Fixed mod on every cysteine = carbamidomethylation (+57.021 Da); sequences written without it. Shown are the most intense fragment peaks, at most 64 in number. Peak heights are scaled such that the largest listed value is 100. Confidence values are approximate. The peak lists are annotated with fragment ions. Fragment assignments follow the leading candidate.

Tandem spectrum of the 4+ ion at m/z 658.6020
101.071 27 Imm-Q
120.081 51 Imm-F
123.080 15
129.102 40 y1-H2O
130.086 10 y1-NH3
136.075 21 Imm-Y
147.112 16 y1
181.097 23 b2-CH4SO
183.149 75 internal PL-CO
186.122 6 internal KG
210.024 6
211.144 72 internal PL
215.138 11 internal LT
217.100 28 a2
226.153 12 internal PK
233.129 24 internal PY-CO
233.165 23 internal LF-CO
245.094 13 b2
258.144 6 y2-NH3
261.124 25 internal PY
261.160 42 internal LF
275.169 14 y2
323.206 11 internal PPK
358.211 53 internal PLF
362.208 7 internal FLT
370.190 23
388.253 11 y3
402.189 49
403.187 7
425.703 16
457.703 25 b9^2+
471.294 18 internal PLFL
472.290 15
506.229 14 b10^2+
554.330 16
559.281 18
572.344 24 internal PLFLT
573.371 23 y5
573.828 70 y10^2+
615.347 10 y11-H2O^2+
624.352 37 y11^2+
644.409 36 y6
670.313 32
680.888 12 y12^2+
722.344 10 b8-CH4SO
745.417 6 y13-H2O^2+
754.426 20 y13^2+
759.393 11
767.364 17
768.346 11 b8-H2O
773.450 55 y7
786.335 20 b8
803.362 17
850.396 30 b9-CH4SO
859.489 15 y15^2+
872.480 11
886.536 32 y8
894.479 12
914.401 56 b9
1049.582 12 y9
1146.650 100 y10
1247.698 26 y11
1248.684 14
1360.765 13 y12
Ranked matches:
1. M(+15.99)PPKGDSGQPLFLTPYIEAGKIQK (0.99)
Calculated monoisotopic mass: 2630.3778 Da
Precursor mass error: +0.4 ppm
Cleavages seen: 16 of 23
Protein match: Probable serine carboxypeptidase CPVL (CPVL, Q9H3G5)
Location: 33-56
Protein's organism: Homo sapiens
Observed mass: 2630.379 Da

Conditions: The biological source of the sample is Homo sapiens. Fragmentation method: HCD.